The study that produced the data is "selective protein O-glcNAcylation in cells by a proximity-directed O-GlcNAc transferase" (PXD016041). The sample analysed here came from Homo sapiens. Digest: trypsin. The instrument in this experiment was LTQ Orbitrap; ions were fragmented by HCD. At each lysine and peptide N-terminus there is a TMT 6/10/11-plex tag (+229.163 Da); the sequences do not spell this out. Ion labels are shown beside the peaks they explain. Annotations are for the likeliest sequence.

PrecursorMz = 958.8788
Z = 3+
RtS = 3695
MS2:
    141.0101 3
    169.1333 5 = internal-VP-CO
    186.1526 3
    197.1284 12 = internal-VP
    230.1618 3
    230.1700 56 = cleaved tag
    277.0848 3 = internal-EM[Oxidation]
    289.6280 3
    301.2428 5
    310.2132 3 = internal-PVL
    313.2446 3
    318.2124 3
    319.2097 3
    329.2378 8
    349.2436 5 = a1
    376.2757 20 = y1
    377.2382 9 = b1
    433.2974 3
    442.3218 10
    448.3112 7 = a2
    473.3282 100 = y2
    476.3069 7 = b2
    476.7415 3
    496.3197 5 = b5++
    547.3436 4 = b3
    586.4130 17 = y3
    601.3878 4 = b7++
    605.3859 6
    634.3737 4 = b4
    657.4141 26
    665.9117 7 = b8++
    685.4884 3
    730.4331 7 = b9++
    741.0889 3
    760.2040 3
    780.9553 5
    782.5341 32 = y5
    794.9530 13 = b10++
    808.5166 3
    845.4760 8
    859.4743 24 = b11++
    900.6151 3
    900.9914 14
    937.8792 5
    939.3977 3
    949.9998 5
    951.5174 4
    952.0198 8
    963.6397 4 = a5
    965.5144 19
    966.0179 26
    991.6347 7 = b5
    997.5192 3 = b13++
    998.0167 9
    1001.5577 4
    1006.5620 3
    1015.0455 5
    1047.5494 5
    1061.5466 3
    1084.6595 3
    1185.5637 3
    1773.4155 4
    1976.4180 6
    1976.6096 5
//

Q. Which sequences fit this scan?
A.
#1 FVASKPLEEEEM[Oxidation]EVPVLPK (0.99)